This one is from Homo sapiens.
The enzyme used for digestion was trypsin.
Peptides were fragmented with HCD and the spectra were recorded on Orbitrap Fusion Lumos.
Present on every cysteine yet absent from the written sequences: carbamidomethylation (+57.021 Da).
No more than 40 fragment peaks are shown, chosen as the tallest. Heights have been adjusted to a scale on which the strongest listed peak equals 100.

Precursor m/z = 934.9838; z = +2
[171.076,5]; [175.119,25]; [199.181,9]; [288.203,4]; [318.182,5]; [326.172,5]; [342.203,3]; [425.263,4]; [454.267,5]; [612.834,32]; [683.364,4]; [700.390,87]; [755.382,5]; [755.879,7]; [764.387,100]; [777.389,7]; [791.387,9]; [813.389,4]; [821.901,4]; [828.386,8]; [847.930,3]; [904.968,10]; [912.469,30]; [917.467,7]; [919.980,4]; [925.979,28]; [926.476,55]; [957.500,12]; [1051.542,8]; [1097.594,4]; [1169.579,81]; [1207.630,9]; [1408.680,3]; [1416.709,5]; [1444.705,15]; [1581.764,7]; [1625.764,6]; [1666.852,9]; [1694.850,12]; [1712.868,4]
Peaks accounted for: 175.119 y1 | 199.181 a2 | 288.203 y2 | 342.203 b3 | 425.263 y3 | 612.834 y11++ | 683.364 y6-NH3 | 700.390 y6 | 755.382 y14-H2O++ | 755.879 y14-NH3++ | 764.387 y14++ | 791.387 b15++ | 813.389 y15-NH3++ | 821.901 y15++ | 847.930 b16++ | 912.469 y8 | 925.979 parent-H2O++ | 926.476 parent-NH3++ | 957.500 b9 | 1051.542 y9-NH3 | 1169.579 b11 | 1207.630 y11-NH3 | 1416.709 a14 | 1444.705 b14 | 1581.764 b15 | 1625.764 y15-NH3 | 1666.852 a16 | 1694.850 b16
Best hit: LIDSSEGVRPDGFAHIR
How sure: 99%
Close rivals: none close
Monoisotopic mass: 1867.9541 Da | Intensity explained: 90% | Backbone bonds with an ion: 8 of 16 | Source protein: Collagen alpha-3(VI) chain (COL6A3, P12111) | Location: 1440-1456 | Species: Homo sapiens | Cleavage: one end was not made by the enzyme | Stretches of unproven order: S4-E6, G7-R9, P10-D11, G12-A14